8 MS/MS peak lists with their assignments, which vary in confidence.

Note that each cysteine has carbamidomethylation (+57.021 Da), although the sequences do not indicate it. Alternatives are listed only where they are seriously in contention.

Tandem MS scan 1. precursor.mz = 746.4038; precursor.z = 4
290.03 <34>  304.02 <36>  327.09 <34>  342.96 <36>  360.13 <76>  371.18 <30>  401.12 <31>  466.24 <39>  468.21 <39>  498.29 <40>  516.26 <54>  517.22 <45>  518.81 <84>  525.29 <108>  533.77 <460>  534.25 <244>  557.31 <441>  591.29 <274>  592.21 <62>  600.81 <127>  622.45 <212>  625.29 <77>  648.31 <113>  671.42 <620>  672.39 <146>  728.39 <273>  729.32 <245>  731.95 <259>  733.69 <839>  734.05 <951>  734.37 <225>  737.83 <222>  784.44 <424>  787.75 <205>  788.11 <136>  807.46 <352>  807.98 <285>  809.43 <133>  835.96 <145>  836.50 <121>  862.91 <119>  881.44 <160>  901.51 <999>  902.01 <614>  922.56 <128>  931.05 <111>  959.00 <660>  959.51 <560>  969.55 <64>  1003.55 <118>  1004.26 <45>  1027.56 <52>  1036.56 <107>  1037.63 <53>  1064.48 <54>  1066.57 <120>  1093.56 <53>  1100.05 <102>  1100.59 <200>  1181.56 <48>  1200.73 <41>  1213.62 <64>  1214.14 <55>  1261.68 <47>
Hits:
#1 (+43.01)-RPIVIPM(+15.99)DIVVHAIGMDPNALNPEIAK, 65%
Peak annotations:
290.03 <34>(?)  304.02 <36>(?)  327.09 <34>(?)  342.96 <36>(?)  360.13 <76>(?)  371.18 <30>(?)  401.12 <31>(?)  466.24 <39>(?)  468.21 <39>(?)  498.29 <40>(?)  516.26 <54>(?)  517.22 <45>(?)  518.81 <84>(?)  525.29 <108>(?)  533.77 <460>(y10++)  534.25 <244>(?)  557.31 <441>(y5)  591.29 <274>(?)  592.21 <62>(?)  600.81 <127>(?)  622.45 <212>(b5)  625.29 <77>(?)  648.31 <113>(?)  671.42 <620>(y6)  672.39 <146>(y6 13C)  728.39 <273>(?)  729.32 <245>(?)  731.95 <259>(?)  733.69 <839>(?)  734.05 <951>(b20+++)  734.37 <225>(?)  737.83 <222>(?)  784.44 <424>(y7)  787.75 <205>(?)  788.11 <136>(y22+++)  807.46 <352>(b14++)  807.98 <285>(?)  809.43 <133>(?)  835.96 <145>(b15++)  836.50 <121>(?)  862.91 <119>(?)  881.44 <160>(?)  901.51 <999>(b16++)  902.01 <614>(?)  922.56 <128>(b25+++ or y26-H2O+++)  931.05 <111>(?)  959.00 <660>(b17++)  959.51 <560>(?)  969.55 <64>(y9)  1003.55 <118>(?)  1004.26 <45>(?)  1027.56 <52>(?)  1036.56 <107>(?)  1037.63 <53>(?)  1064.48 <54>(b19++)  1066.57 <120>(y10)  1093.56 <53>(?)  1100.05 <102>(b20++)  1100.59 <200>(?)  1181.56 <48>(y11)  1200.73 <41>(?)  1213.62 <64>(b22++)  1214.14 <55>(?)  1261.68 <47>(?)

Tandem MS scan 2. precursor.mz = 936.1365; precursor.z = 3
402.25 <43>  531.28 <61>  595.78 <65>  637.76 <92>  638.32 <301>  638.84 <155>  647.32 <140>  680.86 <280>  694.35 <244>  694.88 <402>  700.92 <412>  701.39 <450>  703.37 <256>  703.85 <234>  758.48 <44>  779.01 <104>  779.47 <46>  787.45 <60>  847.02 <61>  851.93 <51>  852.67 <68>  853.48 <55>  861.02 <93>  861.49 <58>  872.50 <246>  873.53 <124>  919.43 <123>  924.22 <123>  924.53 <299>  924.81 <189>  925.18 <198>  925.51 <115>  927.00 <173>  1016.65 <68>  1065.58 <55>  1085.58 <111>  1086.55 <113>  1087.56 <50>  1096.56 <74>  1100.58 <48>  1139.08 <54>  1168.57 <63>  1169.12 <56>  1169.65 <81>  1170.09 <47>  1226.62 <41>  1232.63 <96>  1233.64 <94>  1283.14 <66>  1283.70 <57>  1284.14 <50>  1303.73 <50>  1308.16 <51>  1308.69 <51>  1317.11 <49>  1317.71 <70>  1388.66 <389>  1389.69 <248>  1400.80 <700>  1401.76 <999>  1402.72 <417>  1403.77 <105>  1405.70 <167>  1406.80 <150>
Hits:
#1 QLLDHAAEHGYGIPAFNVN(+0.98)NLEQVR, 25%
#2 QLLDHAAEHGYGIPAFN(+0.98)VNNLEQVR, 25%
Peak annotations, assuming the first:
402.25 <43>(y3)  531.28 <61>(y4)  595.78 <65>(?)  637.76 <92>(b12-H2O++ or y17-H2O+++)  638.32 <301>(?)  638.84 <155>(?)  647.32 <140>(?)  680.86 <280>(?)  694.35 <244>(b13-H2O++)  694.88 <402>(?)  700.92 <412>(?)  701.39 <450>(y12++)  703.37 <256>(b13++)  703.85 <234>(?)  758.48 <44>(y6)  779.01 <104>(?)  779.47 <46>(?)  787.45 <60>(b15++)  847.02 <61>(?)  851.93 <51>(b16-H2O++)  852.67 <68>(?)  853.48 <55>(?)  861.02 <93>(b16++)  861.49 <58>(?)  872.50 <246>(?)  873.53 <124>(?)  919.43 <123>(?)  924.22 <123>(?)  924.53 <299>(?)  924.81 <189>(?)  925.18 <198>(?)  925.51 <115>(?)  927.00 <173>(?)  1016.65 <68>(?)  1065.58 <55>(?)  1085.58 <111>(?)  1086.55 <113>(y9)  1087.56 <50>(y9 13C)  1096.56 <74>(?)  1100.58 <48>(y20++)  1139.08 <54>(?)  1168.57 <63>(?)  1169.12 <56>(y21++)  1169.65 <81>(?)  1170.09 <47>(?)  1226.62 <41>(y22++)  1232.63 <96>(?)  1233.64 <94>(?)  1283.14 <66>(y23++)  1283.70 <57>(?)  1284.14 <50>(?)  1303.73 <50>(?)  1308.16 <51>(?)  1308.69 <51>(?)  1317.11 <49>(?)  1317.71 <70>(?)  1388.66 <389>(?)  1389.69 <248>(?)  1400.80 <700>(?)  1401.76 <999>(y12)  1402.72 <417>(y12 13C)  1403.77 <105>(?)  1405.70 <167>(b13)  1406.80 <150>(b13 13C)

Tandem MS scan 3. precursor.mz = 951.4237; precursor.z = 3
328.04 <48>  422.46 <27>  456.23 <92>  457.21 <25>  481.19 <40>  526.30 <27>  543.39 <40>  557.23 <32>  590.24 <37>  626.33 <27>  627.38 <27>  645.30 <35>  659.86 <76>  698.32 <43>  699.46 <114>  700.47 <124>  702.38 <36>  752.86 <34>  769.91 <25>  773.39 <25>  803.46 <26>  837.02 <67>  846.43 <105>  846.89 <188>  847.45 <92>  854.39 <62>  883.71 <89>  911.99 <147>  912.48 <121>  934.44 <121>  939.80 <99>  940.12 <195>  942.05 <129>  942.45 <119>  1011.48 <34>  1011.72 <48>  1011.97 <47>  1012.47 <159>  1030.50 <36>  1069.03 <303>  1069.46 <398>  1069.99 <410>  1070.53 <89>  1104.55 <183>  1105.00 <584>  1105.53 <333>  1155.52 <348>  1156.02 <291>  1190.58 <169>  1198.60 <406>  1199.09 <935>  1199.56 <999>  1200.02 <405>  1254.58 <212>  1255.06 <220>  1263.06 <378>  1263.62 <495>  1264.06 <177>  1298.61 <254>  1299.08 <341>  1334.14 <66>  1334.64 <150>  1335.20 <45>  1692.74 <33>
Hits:
#1 ANAAQSTADQAMSTANSANQ(+0.98)KAEEANEK, 25%
#2 ANAAQSTADQAMSTAN(+0.98)SANQKAEEANEK, 25%
#3 ANAAQSTADQAMSTANSAN(+0.98)QKAEEANEK, 25%
#4 ANAAQSTADQAMSTANSANQKAEEAN(+0.98)EK, 15%
Peak annotations, assuming the first:
328.04 <48>(b4)  422.46 <27>(?)  456.23 <92>(b5)  457.21 <25>(b5 13C)  481.19 <40>(?)  526.30 <27>(b6-NH3)  543.39 <40>(b6)  557.23 <32>(?)  590.24 <37>(y5)  626.33 <27>(b7-H2O)  627.38 <27>(b7-NH3)  645.30 <35>(?)  659.86 <76>(?)  698.32 <43>(b8-NH3)  699.46 <114>(?)  700.47 <124>(?)  702.38 <36>(y6-NH3)  752.86 <34>(y14++)  769.91 <25>(?)  773.39 <25>(y7-NH3)  803.46 <26>(y15++)  837.02 <67>(?)  846.43 <105>(b18++)  846.89 <188>(?)  847.45 <92>(?)  854.39 <62>(?)  883.71 <89>(?)  911.99 <147>(?)  912.48 <121>(y17++)  934.44 <121>(?)  939.80 <99>(?)  940.12 <195>(?)  942.05 <129>(?)  942.45 <119>(?)  1011.48 <34>(b11-H2O)  1011.72 <48>(?)  1011.97 <47>(y19++)  1012.47 <159>(?)  1030.50 <36>(y9-NH3)  1069.03 <303>(?)  1069.46 <398>(y20++)  1069.99 <410>(?)  1070.53 <89>(?)  1104.55 <183>(?)  1105.00 <584>(y21++)  1105.53 <333>(?)  1155.52 <348>(y22++)  1156.02 <291>(?)  1190.58 <169>(?)  1198.60 <406>(?)  1199.09 <935>(y23++)  1199.56 <999>(?)  1200.02 <405>(?)  1254.58 <212>(?)  1255.06 <220>(?)  1263.06 <378>(y24++)  1263.62 <495>(?)  1264.06 <177>(?)  1298.61 <254>(y25++)  1299.08 <341>(?)  1334.14 <66>(y26++)  1334.64 <150>(?)  1335.20 <45>(?)  1692.74 <33>(y16)

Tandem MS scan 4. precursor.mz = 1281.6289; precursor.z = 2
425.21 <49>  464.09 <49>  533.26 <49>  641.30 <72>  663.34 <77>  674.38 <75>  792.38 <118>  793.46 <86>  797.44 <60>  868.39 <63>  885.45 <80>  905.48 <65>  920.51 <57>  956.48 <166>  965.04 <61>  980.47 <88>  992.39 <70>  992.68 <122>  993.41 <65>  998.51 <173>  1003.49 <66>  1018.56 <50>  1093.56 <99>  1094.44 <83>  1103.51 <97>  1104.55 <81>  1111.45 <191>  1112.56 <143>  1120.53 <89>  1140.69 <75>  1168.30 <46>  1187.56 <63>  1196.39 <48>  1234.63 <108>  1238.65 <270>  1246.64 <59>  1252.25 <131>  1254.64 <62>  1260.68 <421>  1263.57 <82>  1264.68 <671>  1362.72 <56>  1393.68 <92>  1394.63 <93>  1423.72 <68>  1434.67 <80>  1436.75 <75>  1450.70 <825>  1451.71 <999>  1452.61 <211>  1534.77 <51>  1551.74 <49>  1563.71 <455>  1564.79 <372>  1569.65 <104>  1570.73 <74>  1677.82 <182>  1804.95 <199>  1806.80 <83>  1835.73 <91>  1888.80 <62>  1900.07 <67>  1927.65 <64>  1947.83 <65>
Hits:
#1 LAEDNDVQIIGCLQ(+0.98)SLELNGMTK, 60%
#2 LAEDNDVQIIGCLQSLELNGMTK picked at isotope +1, 20%
#3 LAEDNDVQIIGCLQSLELN(+0.98)GMTK, 5%
Peak annotations, assuming the first:
425.21 <49>(?)  464.09 <49>(?)  533.26 <49>(y5-NH3)  641.30 <72>(b6-NH3)  663.34 <77>(y6)  674.38 <75>(?)  792.38 <118>(y7)  793.46 <86>(?)  797.44 <60>(?)  868.39 <63>(b8-NH3)  885.45 <80>(b8)  905.48 <65>(y8)  920.51 <57>(?)  956.48 <166>(?)  965.04 <61>(?)  980.47 <88>(b9-H2O)  992.39 <70>(?)  992.68 <122>(y9)  993.41 <65>(?)  998.51 <173>(b9)  1003.49 <66>(?)  1018.56 <50>(?)  1093.56 <99>(b10-H2O)  1094.44 <83>(?)  1103.51 <97>(y10-H2O)  1104.55 <81>(?)  1111.45 <191>(b10)  1112.56 <143>(b10 13C)  1120.53 <89>(?)  1140.69 <75>(a11)  1168.30 <46>(?)  1187.56 <63>(?)  1196.39 <48>(?)  1234.63 <108>(y11)  1238.65 <270>(?)  1246.64 <59>(?)  1252.25 <131>(?)  1254.64 <62>(?)  1260.68 <421>(?)  1263.57 <82>(?)  1264.68 <671>(?)  1362.72 <56>(?)  1393.68 <92>(?)  1394.63 <93>(y12)  1423.72 <68>(b13-H2O)  1434.67 <80>(y13-NH3)  1436.75 <75>(?)  1450.70 <825>(?)  1451.71 <999>(y13)  1452.61 <211>(y13 13C)  1534.77 <51>(?)  1551.74 <49>(?)  1563.71 <455>(?)  1564.79 <372>(y14)  1569.65 <104>(?)  1570.73 <74>(b14)  1677.82 <182>(y15)  1804.95 <199>(?)  1806.80 <83>(?)  1835.73 <91>(?)  1888.80 <62>(?)  1900.07 <67>(b17)  1927.65 <64>(?)  1947.83 <65>(?)

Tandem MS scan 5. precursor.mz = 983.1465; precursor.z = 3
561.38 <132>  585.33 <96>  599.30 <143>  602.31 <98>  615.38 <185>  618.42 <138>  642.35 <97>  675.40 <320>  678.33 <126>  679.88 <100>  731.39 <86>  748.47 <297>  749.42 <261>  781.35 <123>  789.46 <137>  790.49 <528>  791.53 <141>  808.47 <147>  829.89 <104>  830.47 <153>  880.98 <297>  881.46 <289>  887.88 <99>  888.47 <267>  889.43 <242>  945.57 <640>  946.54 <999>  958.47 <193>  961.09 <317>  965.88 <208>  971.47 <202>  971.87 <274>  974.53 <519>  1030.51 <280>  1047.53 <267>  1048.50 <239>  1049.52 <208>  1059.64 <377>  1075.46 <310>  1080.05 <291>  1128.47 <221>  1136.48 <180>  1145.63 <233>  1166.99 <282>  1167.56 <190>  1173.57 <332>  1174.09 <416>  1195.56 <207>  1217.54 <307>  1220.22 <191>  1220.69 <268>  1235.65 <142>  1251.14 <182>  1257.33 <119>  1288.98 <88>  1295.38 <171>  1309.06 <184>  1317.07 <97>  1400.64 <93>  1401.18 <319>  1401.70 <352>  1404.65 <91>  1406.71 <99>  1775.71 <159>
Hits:
#1 ADTNLSGPGYANQIDAWNLGVN(+0.98)GGLMGIK, 60%
#2 ADTNLSGPGYANQIDAWN(+0.98)LGVNGGLMGIK, 20%
Peak annotations, assuming the first:
561.38 <132>(y5)  585.33 <96>(b6-NH3)  599.30 <143>(?)  602.31 <98>(b6)  615.38 <185>(?)  618.42 <138>(y6)  642.35 <97>(b7-NH3)  675.40 <320>(y7)  678.33 <126>(?)  679.88 <100>(?)  731.39 <86>(?)  748.47 <297>(?)  749.42 <261>(?)  781.35 <123>(?)  789.46 <137>(?)  790.49 <528>(y8)  791.53 <141>(y8 13C)  808.47 <147>(?)  829.89 <104>(y16++)  830.47 <153>(?)  880.98 <297>(?)  881.46 <289>(?)  887.88 <99>(b17++)  888.47 <267>(?)  889.43 <242>(?)  945.57 <640>(?)  946.54 <999>(y10)  958.47 <193>(b10-H2O)  961.09 <317>(?)  965.88 <208>(?)  971.47 <202>(?)  971.87 <274>(?)  974.53 <519>(?)  1030.51 <280>(?)  1047.53 <267>(b11)  1048.50 <239>(?)  1049.52 <208>(?)  1059.64 <377>(y11)  1075.46 <310>(?)  1080.05 <291>(?)  1128.47 <221>(?)  1136.48 <180>(?)  1145.63 <233>(?)  1166.99 <282>(?)  1167.56 <190>(?)  1173.57 <332>(y23++ or y12)  1174.09 <416>(?)  1195.56 <207>(?)  1217.54 <307>(y24++)  1220.22 <191>(?)  1220.69 <268>(?)  1235.65 <142>(?)  1251.14 <182>(?)  1257.33 <119>(?)  1288.98 <88>(?)  1295.38 <171>(?)  1309.06 <184>(?)  1317.07 <97>(?)  1400.64 <93>(?)  1401.18 <319>(b28++)  1401.70 <352>(?)  1404.65 <91>(?)  1406.71 <99>(?)  1775.71 <159>(?)

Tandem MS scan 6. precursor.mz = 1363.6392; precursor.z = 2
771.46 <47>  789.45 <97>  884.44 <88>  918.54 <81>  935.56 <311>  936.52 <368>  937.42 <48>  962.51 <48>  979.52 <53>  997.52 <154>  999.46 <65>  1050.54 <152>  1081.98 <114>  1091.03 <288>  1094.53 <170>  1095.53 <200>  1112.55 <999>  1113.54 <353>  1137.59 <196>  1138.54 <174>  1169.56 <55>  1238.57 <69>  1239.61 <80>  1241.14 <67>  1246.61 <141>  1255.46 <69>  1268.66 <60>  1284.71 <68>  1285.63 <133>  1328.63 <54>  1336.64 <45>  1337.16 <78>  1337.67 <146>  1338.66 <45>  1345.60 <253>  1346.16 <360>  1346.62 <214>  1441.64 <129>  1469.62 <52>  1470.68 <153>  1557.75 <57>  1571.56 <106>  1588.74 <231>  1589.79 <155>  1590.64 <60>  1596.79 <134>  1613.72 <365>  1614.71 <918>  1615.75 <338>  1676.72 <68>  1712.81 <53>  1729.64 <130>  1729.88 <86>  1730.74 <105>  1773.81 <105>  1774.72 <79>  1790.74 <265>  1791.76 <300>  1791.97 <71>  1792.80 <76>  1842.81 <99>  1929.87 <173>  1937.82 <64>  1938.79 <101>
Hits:
#1 IGIFDNHSLDGSNAFSDFGTNALN(+0.98)AK, 35%
#2 IGIFDNHSLDGSNAFSDFGTN(+0.98)ALNAK, 30%
Peak annotations, assuming the first:
771.46 <47>(y8-H2O)  789.45 <97>(y8)  884.44 <88>(b8)  918.54 <81>(y9-H2O)  935.56 <311>(?)  936.52 <368>(y9)  937.42 <48>(y9 13C)  962.51 <48>(?)  979.52 <53>(b9-H2O)  997.52 <154>(b9)  999.46 <65>(?)  1050.54 <152>(?)  1081.98 <114>(y21-H2O++)  1091.03 <288>(y21++)  1094.53 <170>(b10-H2O)  1095.53 <200>(b10-NH3)  1112.55 <999>(b10)  1113.54 <353>(b10 13C)  1137.59 <196>(?)  1138.54 <174>(y11)  1169.56 <55>(b11)  1238.57 <69>(b12-H2O)  1239.61 <80>(b12-NH3)  1241.14 <67>(?)  1246.61 <141>(?)  1255.46 <69>(?)  1268.66 <60>(y12-NH3)  1284.71 <68>(?)  1285.63 <133>(y12)  1328.63 <54>(?)  1336.64 <45>(?)  1337.16 <78>(?)  1337.67 <146>(?)  1338.66 <45>(?)  1345.60 <253>(?)  1346.16 <360>(?)  1346.62 <214>(?)  1441.64 <129>(b14)  1469.62 <52>(?)  1470.68 <153>(y14)  1557.75 <57>(y15)  1571.56 <106>(?)  1588.74 <231>(b15)  1589.79 <155>(b15 13C)  1590.64 <60>(?)  1596.79 <134>(y16-H2O)  1613.72 <365>(?)  1614.71 <918>(y16)  1615.75 <338>(y16 13C)  1676.72 <68>(?)  1712.81 <53>(y17-NH3)  1729.64 <130>(y17)  1729.88 <86>(?)  1730.74 <105>(?)  1773.81 <105>(b17-NH3)  1774.72 <79>(b17-NH3 13C)  1790.74 <265>(b17)  1791.76 <300>(b17 13C)  1791.97 <71>(?)  1792.80 <76>(?)  1842.81 <99>(y18)  1929.87 <173>(y19)  1937.82 <64>(b18)  1938.79 <101>(?)

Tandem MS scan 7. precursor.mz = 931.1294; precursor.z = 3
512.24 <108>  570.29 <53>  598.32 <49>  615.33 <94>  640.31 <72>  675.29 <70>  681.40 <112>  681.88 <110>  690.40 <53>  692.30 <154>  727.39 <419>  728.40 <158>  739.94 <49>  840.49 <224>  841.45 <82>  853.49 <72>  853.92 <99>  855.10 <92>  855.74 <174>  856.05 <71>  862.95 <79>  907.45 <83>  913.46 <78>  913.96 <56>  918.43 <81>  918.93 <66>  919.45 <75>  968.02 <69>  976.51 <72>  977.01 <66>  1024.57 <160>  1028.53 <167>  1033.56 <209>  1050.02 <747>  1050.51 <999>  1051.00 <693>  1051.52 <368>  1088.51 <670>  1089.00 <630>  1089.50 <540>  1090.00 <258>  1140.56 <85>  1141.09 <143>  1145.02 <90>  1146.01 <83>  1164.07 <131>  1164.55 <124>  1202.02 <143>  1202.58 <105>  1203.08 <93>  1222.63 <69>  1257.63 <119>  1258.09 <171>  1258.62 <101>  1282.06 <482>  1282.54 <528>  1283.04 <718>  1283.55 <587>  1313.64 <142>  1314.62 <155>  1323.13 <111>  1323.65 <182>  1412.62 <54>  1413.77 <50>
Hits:
#1 EPN(+0.98)AREQVVQNLVNMEVLSQYAMK, 40%
#2 EPNAREQ(+0.98)VVQNLVNMEVLSQYAMK, 35%
Peak annotations, assuming the first:
512.24 <108>(y4)  570.29 <53>(?)  598.32 <49>(?)  615.33 <94>(?)  640.31 <72>(y5)  675.29 <70>(?)  681.40 <112>(b6-NH3 or b12-H2O++)  681.88 <110>(?)  690.40 <53>(b12++)  692.30 <154>(?)  727.39 <419>(y6)  728.40 <158>(y6 13C)  739.94 <49>(b13++)  840.49 <224>(y7)  841.45 <82>(y7 13C)  853.49 <72>(b15-H2O++)  853.92 <99>(?)  855.10 <92>(?)  855.74 <174>(?)  856.05 <71>(?)  862.95 <79>(?)  907.45 <83>(b8-H2O)  913.46 <78>(?)  913.96 <56>(?)  918.43 <81>(?)  918.93 <66>(?)  919.45 <75>(?)  968.02 <69>(?)  976.51 <72>(b17++)  977.01 <66>(?)  1024.57 <160>(b9)  1028.53 <167>(?)  1033.56 <209>(?)  1050.02 <747>(?)  1050.51 <999>(?)  1051.00 <693>(?)  1051.52 <368>(?)  1088.51 <670>(?)  1089.00 <630>(?)  1089.50 <540>(?)  1090.00 <258>(?)  1140.56 <85>(b20++)  1141.09 <143>(?)  1145.02 <90>(?)  1146.01 <83>(?)  1164.07 <131>(?)  1164.55 <124>(?)  1202.02 <143>(?)  1202.58 <105>(?)  1203.08 <93>(?)  1222.63 <69>(?)  1257.63 <119>(?)  1258.09 <171>(b22++)  1258.62 <101>(?)  1282.06 <482>(?)  1282.54 <528>(?)  1283.04 <718>(y22++)  1283.55 <587>(?)  1313.64 <142>(y11)  1314.62 <155>(?)  1323.13 <111>(?)  1323.65 <182>(?)  1412.62 <54>(y12)  1413.77 <50>(y12 13C)

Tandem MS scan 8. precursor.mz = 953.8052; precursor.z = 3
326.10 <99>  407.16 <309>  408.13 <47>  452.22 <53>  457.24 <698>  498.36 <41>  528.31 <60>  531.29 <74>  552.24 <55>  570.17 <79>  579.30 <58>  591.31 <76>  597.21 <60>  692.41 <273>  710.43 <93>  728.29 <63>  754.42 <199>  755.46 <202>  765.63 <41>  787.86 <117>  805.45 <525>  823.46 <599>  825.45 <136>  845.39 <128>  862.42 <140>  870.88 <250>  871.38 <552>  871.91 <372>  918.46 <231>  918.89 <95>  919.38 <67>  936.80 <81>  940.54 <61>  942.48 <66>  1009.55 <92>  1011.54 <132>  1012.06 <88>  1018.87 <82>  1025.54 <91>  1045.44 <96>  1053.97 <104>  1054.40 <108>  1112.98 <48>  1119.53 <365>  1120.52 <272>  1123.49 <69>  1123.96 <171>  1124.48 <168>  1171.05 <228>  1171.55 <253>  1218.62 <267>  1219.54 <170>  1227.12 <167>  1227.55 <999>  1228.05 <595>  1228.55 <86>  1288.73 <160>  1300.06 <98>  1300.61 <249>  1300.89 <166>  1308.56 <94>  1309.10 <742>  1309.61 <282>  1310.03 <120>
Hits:
#1 FIN(+0.98)LQTHYTPAGQTDFAQAYALYPK, 50%
#2 FINLQ(+0.98)THYTPAGQTDFAQAYALYPK, 35%
Peak annotations, assuming the first:
326.10 <99>(?)  407.16 <309>(y3)  408.13 <47>(y3 13C)  452.22 <53>(?)  457.24 <698>(?)  498.36 <41>(?)  528.31 <60>(?)  531.29 <74>(?)  552.24 <55>(?)  570.17 <79>(?)  579.30 <58>(?)  591.31 <76>(y5)  597.21 <60>(?)  692.41 <273>(?)  710.43 <93>(?)  728.29 <63>(?)  754.42 <199>(y6)  755.46 <202>(?)  765.63 <41>(?)  787.86 <117>(b14++)  805.45 <525>(?)  823.46 <599>(?)  825.45 <136>(y7)  845.39 <128>(b15++)  862.42 <140>(?)  870.88 <250>(?)  871.38 <552>(y16++)  871.91 <372>(?)  918.46 <231>(b16++)  918.89 <95>(?)  919.38 <67>(?)  936.80 <81>(?)  940.54 <61>(?)  942.48 <66>(?)  1009.55 <92>(?)  1011.54 <132>(?)  1012.06 <88>(?)  1018.87 <82>(?)  1025.54 <91>(?)  1045.44 <96>(?)  1053.97 <104>(b19++)  1054.40 <108>(?)  1112.98 <48>(y20-H2O++)  1119.53 <365>(b9)  1120.52 <272>(b9 13C)  1123.49 <69>(?)  1123.96 <171>(?)  1124.48 <168>(?)  1171.05 <228>(b21++)  1171.55 <253>(y10)  1218.62 <267>(?)  1219.54 <170>(?)  1227.12 <167>(?)  1227.55 <999>(b22++)  1228.05 <595>(?)  1228.55 <86>(?)  1288.73 <160>(?)  1300.06 <98>(?)  1300.61 <249>(?)  1300.89 <166>(?)  1308.56 <94>(?)  1309.10 <742>(b23++)  1309.61 <282>(?)  1310.03 <120>(?)

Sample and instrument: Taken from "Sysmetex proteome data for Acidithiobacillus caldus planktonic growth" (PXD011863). The biological material was derived from Acidithiobacillus caldus. The proteins were cleaved with trypsin. The experiment used LTQ Orbitrap Elite as its mass spectrometer. Fragment masses are of low resolution, good to about 0.5 m/z.